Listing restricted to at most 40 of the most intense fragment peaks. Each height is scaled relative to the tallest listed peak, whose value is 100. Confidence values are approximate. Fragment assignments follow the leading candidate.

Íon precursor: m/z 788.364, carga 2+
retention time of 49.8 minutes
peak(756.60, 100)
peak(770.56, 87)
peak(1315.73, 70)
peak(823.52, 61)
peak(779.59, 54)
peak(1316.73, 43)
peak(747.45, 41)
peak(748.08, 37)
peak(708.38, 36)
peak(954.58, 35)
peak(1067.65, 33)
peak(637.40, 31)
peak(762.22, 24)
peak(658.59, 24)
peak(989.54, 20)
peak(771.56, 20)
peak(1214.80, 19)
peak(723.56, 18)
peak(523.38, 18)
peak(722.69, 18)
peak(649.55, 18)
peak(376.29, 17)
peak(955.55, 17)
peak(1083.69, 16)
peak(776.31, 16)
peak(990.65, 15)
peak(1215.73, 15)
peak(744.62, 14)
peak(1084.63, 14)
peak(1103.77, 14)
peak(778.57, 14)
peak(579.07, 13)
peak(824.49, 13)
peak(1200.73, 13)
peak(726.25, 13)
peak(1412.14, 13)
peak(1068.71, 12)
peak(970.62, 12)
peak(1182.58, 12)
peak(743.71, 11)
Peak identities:
376.29  y3
523.38  y4
637.40  y5
708.38  y6
823.52  y7
954.58  y8
1067.65  y9
1214.80  y10
1315.73  y11
658.59  y11^2+
1200.73  b10
649.55  y11-H2O^2+
1182.58  b10-H2O
779.59  prec-H2O^2+
824.49  y7 M+1
955.55  y8 M+1
1068.71  y9 M+1
1215.73  y10 M+1
1316.73  y11 M+1
Matches: {"LM(+15.99)TM(+15.99)LMDANFTQK": "65%", "LM(+15.99)TMLM(+15.99)DANFTQK": "30%"}
Same sequence; the site is what is uncertain.
Protein: PTS system, fructose-specific IIC component (SAMN02745229_00588, A0A1M5TQ28)

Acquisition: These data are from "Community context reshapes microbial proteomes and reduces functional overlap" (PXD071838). The proteins underwent trypsin digestion. Frag. method: CID. Fragments were measured at unit resolution, so match them within 0.5 m/z.